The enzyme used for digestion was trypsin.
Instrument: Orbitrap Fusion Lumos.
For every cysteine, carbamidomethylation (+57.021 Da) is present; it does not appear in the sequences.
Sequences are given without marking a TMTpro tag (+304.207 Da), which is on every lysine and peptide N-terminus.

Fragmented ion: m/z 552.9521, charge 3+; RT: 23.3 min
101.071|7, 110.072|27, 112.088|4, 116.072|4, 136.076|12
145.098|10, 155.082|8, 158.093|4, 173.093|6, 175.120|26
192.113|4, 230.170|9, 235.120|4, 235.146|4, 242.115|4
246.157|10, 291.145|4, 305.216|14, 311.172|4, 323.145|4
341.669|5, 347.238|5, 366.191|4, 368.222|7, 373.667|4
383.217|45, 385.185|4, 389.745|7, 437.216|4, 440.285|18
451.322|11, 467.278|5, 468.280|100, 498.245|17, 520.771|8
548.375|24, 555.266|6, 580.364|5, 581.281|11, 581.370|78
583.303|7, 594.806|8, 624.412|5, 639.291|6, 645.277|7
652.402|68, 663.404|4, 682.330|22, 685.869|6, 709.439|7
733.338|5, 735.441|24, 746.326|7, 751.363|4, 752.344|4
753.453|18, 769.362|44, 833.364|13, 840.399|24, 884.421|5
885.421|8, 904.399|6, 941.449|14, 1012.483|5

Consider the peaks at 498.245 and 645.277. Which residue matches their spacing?
That is a gap of 147.032, so it matches methionine (M) with oxidation (residue mass 147.035).

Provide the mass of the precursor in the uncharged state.
Multiplying (m/z − 1.00728) by 3 gives a neutral mass of 1655.834 Da.

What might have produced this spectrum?
- YLATASTM[+15.9949]DHAR 99%

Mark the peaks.
immonium H (110.072), immonium R-17 (112.088), immonium Y (136.076), int(AT-28) (145.098), int(AT-18) (155.082), y1-17 (158.093), int(AT) (173.093), y1 (175.120), y3(2+) (192.113), y2 (246.157), y5-64(2+) (291.145), cleaved tag (305.216), y5(2+) (323.145), y6-64(2+) (341.669), y3-17 (366.191), y6(2+) (373.667), y3 (383.217), a1 (440.285), b1 (468.280), y4 (498.245), y5-64 (581.281), b2 (581.370), a3 (624.412), y5 (645.277), b3 (652.402), y6-64 (682.330), b4-18 (735.441), y6 (746.326), b4 (753.453), y7-64 (769.362), y7 (833.364), y8-64 (840.399), y8 (904.399), y9-64 (941.449), y10-64 (1012.483)